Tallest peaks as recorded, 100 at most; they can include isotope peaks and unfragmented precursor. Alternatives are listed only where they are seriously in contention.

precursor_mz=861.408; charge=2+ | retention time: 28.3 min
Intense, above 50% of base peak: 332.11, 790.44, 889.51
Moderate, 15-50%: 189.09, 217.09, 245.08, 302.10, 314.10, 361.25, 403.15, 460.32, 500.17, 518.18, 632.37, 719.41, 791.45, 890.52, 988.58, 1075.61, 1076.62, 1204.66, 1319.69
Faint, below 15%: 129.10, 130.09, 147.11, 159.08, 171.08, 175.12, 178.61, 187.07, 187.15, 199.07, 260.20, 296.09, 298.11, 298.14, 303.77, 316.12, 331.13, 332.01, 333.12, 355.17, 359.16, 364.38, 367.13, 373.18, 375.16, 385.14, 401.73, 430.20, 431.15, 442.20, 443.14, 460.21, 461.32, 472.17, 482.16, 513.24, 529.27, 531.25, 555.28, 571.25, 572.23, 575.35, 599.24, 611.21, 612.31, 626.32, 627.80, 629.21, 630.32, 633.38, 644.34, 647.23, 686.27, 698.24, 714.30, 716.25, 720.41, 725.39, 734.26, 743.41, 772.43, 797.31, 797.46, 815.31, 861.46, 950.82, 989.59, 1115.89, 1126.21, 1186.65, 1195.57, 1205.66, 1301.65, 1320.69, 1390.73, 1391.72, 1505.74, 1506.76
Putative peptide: SEDADESVVASGDVTIK
Confidence: 99%
Chemical formula: C70H116N18O32
Calculated mass: 1720.8003 Da
Explained intensity: 79%
Source protein: H/ACA ribonucleoprotein complex subunit 2 (NHP2, Q9V3U2)
Protein positions: 9-25
Species: Drosophila melanogaster
Precursor neutral mass: 1720.801 Da
Fragment matches: 129.10 is y1-H2O | 130.09 is y1-NH3 | 147.11 is y1 | 159.08 is internal-AS | 187.07 is internal-DA | 189.09 is a2 | 199.07 is b2-H2O | 217.09 is b2 | 245.08 is internal-ED | 260.20 is y2 | 298.11 is internal-EDA-H2O | 302.10 is internal-DAD | 314.10 is b3-H2O | 316.12 is internal-EDA | 331.13 is internal-ASGD | 332.11 is b3 | 333.12 is b3 13C | 359.16 is internal-SGDV | 361.25 is y3 | 373.18 is internal-GDVT | 375.16 is a4 | 385.14 is b4-H2O | 403.15 is b4 | 431.15 is internal-EDAD | 460.32 is y4 | 461.32 is y4 13C | 500.17 is b5-H2O | 518.18 is b5 | 575.35 is y5 | 629.21 is b6-H2O | 632.37 is y6 | 633.38 is y6 13C | 647.23 is b6 | 716.25 is b7-H2O | 719.41 is y7 | 720.41 is y7 13C | 734.26 is b7 | 772.43 is y8-H2O | 790.44 is y8 | 791.45 is y8 13C | 815.31 is b8-H2O | 889.51 is y9 | 890.52 is y9 13C | 988.58 is y10 | 989.59 is y10 13C | 1075.61 is y11 | 1076.62 is y11 13C | 1186.65 is y12-H2O | 1204.66 is y12 | 1205.66 is y12 13C | 1319.69 is y13 | 1320.69 is y13 13C | 1390.73 is y14 | 1505.74 is y15

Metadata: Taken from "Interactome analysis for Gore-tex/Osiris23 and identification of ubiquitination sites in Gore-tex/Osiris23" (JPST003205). This one is from Drosophila melanogaster. Conditions of this sample: strain: Schneider 2 (S2) cells; material: cultured cells; medium: Sf-900II serum-free medium. Proteolysis: trypsin.